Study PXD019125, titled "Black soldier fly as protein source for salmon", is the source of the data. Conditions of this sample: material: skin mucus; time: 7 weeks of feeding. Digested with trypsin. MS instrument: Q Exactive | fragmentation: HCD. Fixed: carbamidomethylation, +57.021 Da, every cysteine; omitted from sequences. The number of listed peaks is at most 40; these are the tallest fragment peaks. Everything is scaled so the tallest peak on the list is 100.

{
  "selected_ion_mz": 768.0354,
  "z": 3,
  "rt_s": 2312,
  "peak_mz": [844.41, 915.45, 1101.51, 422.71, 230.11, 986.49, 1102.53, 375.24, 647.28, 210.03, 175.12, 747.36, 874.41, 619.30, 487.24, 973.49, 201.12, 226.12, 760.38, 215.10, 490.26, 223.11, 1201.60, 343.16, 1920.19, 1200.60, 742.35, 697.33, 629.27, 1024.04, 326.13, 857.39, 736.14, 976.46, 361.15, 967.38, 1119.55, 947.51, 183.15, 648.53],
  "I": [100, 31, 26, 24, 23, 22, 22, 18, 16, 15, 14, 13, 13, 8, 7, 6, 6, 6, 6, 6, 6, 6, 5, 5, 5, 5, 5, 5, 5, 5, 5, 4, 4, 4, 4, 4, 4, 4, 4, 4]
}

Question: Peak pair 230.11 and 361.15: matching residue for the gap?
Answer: With a residue mass of 131.04, methionine (M) matches the gap of 131.04.

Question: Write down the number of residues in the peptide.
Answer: Residue count: 21.

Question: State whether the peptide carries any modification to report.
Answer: No, none to report.

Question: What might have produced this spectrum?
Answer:
1) TQMTGQINVEVDAAPQEDLSR, 0.99

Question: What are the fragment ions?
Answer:
* 175.12 = y1
* 201.12 = int. LS
* 215.10 = int. VD
* 226.12 = int. PQ
* 230.11 = b2
* 361.15 = b3
* 375.24 = y3
* 422.71 = y7++
* 490.26 = y4
* 619.30 = y5
* 629.27 = b6-H2O
* 647.28 = b6
* 742.35 = b7-H2O
* 747.36 = y6
* 760.38 = b7
* 844.41 = y7
* 857.39 = b8-NH3
* 874.41 = b8
* 915.45 = y8
* 973.49 = b9
* 986.49 = y9
* 1101.51 = y10
* 1102.53 = b10
* 1200.60 = y11
* 1201.60 = b11

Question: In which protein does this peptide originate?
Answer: Keratin, type I cytoskeletal 13 (LOC106564959, A0A1S3L844), residues 267 to 287 (shared; other genes: 5).

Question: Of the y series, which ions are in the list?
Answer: y1, y3, y4, y5, y6, y7, y8, y9, y10 and y11.

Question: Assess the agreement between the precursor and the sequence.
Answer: The calculated m/z comes out at 768.0375, for an error of -2.7 ppm.